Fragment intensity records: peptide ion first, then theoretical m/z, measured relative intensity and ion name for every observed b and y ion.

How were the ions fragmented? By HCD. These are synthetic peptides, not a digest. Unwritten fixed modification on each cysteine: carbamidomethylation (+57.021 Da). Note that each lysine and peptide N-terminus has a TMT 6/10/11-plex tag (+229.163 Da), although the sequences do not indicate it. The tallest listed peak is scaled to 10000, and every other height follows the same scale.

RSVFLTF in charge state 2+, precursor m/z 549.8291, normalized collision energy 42
1. 166.086: 8701 [y1]
2. 267.134: 6299 [y2]
3. 360.224: 10000 [b4^2]
4. 386.271: 2200 [b1]
5. 416.766: 4299 [b5^2]
6. 467.290: 1400 [b6^2]
7. 572.372: 2900 [b3]
8. 719.440: 8398 [b4]
9. 832.524: 1300 [b5]

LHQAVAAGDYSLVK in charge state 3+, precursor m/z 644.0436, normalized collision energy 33
1. 304.690: 5000 [b3^2]
2. 340.208: 10000 [b4^2]
3. 343.254: 303 [b1]
4. 376.276: 5605 [y1]
5. 389.742: 5151 [b5^2]
6. 425.261: 6060 [b6^2]
7. 460.779: 1970 [b7^2]
8. 475.344: 7271 [y2]
9. 480.313: 1666 [b2]
10. 489.290: 1061 [b8^2]
11. 546.804: 5757 [b9^2]
12. 588.428: 2878 [y3]
13. 608.372: 1061 [b3]
14. 628.335: 606 [b10^2]
15. 671.851: 606 [b11^2]
16. 675.460: 4697 [y4]
17. 679.409: 1818 [b4]
18. 778.477: 1515 [b5]
19. 838.524: 1212 [y5]
20. 849.514: 1061 [b6]
21. 920.552: 454 [b7]
22. 953.551: 454 [y6]
23. 1010.572: 1212 [y7]
24. 1081.609: 606 [y8]
25. 1092.600: 757 [b9]
26. 1152.646: 454 [y9]

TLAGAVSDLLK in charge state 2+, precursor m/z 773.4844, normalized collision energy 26
1. 331.218: 3701 [b1]
2. 376.276: 5898 [y1]
3. 444.302: 4399 [b2]
4. 489.360: 1899 [y2]
5. 515.339: 6099 [b3]
6. 572.361: 1500 [b4]
7. 602.444: 10000 [y3]
8. 643.398: 3601 [b5]
9. 717.471: 1400 [y4]
10. 742.466: 4900 [b6]
11. 804.503: 5298 [y5]
12. 829.498: 1100 [b7]
13. 903.571: 2800 [y6]
14. 944.525: 9102 [b8]
15. 974.608: 1300 [y7]
16. 1031.630: 5698 [y8]
17. 1057.609: 2300 [b9]
18. 1102.667: 3899 [y9]
19. 1170.693: 3301 [b10]
20. 1215.751: 2800 [y10]

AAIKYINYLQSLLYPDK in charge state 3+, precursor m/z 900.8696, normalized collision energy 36
1. 294.681: 700 [y3^2]
2. 301.207: 500 [b1]
3. 372.244: 600 [b2]
4. 376.213: 300 [y4^2]
5. 376.276: 5098 [y1]
6. 421.797: 700 [b4^2]
7. 485.328: 500 [b3]
8. 491.303: 700 [y2]
9. 503.328: 1300 [b5^2]
10. 559.871: 1300 [b6^2]
11. 588.355: 10000 [y3]
12. 616.892: 3999 [b7^2]
13. 698.424: 4800 [b8^2]
14. 751.419: 4800 [y4]
15. 754.966: 4700 [b9^2]
16. 818.995: 5298 [b10^2]
17. 842.586: 400 [b4]
18. 862.511: 5601 [b11^2]
19. 864.503: 2900 [y5]
20. 919.053: 2300 [b12^2]
21. 975.595: 1899 [b13^2]
22. 977.587: 800 [y6]
23. 1005.650: 500 [b5]
24. 1057.127: 500 [b14^2]
25. 1064.619: 1700 [y7]
26. 1108.640: 100 [y14^2]
27. 1118.734: 500 [b6]
28. 1192.677: 800 [y8]
29. 1232.777: 600 [b7]
30. 1305.762: 300 [y9]
31. 1395.840: 400 [b8]
32. 1468.825: 100 [y10]
33. 1508.924: 300 [b9]
34. 1582.868: 100 [y11]